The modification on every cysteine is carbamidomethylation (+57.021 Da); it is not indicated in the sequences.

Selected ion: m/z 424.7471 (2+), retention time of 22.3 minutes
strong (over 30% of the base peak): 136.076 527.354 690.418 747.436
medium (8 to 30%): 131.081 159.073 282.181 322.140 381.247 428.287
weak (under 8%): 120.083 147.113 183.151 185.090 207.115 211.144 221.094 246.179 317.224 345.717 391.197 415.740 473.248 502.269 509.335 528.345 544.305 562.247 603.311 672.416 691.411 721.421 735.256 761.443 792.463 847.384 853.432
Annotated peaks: 131.08 is a2 | 136.08 is Y immonium | 147.11 is y1 | 183.15 is PL-CO internal | 211.14 is PL internal | 221.09 is GY internal | 246.18 is y2 | 282.18 is PLA internal | 317.22 is y3 | 322.14 is b3 | 345.72 is y6++ | 381.25 is PLAV internal | 415.74 is parent-H2O++ | 527.35 is y5 | 603.31 is b6 | 690.42 is y6 | 747.44 is y7
Candidate sequences: {"TGYPLAVK": 0.99}
PTMs: none | Formula: C40H65N9O11 | Calculated monoisotopic mass: 847.4804 Da | Precursor mass error: -0.8 ppm | Matched intensity: 78% | Bond coverage: 6 of 7 | Protein match: Ubiquitin carboxyl-terminal hydrolase (LOC101496028, A0A1S2XFT2) | Residues: 221-228 | Taxon: Cicer arietinum | Precursor neutral mass: 847.480 Da | Order not shown by the fragments: P4-L5

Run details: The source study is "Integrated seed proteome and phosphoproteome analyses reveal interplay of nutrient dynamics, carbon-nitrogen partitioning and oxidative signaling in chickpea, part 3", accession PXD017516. In terms of species, the sample is from Cicer arietinum. Protein digestion was performed with trypsin. Mass spectrometer used: TripleTOF 6600.